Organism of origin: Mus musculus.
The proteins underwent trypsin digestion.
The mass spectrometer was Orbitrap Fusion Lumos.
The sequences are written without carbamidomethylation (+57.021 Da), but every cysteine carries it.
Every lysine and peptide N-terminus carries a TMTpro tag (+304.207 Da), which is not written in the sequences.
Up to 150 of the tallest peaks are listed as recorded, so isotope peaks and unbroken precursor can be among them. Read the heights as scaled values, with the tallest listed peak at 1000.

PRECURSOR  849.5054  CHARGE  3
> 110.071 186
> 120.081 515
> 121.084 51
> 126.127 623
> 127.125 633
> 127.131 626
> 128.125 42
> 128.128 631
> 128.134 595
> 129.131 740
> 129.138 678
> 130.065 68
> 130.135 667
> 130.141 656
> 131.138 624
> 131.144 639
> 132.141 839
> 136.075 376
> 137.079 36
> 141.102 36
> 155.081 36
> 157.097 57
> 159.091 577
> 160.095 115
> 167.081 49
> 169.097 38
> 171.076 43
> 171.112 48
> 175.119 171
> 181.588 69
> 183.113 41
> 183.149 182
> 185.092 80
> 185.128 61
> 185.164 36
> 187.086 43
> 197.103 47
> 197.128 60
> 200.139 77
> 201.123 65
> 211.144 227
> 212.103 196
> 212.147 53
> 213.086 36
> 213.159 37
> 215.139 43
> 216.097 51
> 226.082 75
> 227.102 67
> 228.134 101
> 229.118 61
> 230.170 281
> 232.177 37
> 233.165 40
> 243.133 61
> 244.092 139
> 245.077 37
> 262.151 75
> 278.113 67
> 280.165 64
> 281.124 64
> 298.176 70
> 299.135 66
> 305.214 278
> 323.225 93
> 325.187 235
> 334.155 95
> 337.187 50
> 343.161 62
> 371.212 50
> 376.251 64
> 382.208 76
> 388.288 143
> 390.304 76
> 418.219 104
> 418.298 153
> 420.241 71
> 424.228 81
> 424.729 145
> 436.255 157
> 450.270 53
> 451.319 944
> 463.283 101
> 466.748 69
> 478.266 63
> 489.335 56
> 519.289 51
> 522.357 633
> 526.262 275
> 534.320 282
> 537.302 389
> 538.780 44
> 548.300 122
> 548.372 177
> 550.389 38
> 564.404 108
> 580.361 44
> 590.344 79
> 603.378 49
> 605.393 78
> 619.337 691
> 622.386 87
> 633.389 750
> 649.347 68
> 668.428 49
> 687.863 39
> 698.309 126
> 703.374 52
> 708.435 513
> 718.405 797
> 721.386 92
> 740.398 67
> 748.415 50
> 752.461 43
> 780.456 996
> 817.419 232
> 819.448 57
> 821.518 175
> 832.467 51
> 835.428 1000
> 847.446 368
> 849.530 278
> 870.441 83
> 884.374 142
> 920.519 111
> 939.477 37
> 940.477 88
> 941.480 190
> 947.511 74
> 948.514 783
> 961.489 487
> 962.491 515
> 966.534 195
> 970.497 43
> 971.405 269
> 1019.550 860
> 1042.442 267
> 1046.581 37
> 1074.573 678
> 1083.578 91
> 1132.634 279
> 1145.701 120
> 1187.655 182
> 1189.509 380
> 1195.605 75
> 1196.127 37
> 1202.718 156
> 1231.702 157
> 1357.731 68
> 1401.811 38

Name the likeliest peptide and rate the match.
MTPSNIAIVLGPNLLWAK
Estimated probability: 99%

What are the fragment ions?
126.127 → tag reporter
127.125 → tag reporter
127.131 → tag reporter
128.125 → tag reporter
128.128 → tag reporter
128.134 → tag reporter
129.131 → tag reporter
129.138 → tag reporter
130.135 → tag reporter
130.141 → tag reporter
131.138 → tag reporter
131.144 → tag reporter
132.141 → tag reporter
159.091 → immonium W
160.095 → immonium W iso1
281.124 → PSN-18 internal
299.135 → PSN internal
305.214 → tag ion
325.187 → PNL internal
382.208 → LGPN internal
436.255 → b1
451.319 → y1
519.289 → b2-18
522.357 → y2
537.302 → b2
703.374 → b4-18
708.435 → y3
721.386 → b4
817.419 → b5-18
821.518 → y4
835.428 → b5
920.519 → a6
948.514 → b6
1019.550 → b7
1132.634 → b8
1145.701 → y7
1202.718 → y8
1231.702 → b9
1401.811 → b11

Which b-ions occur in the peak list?
b1, b2, b4, b5, b6, b7, b8, b9 and b11.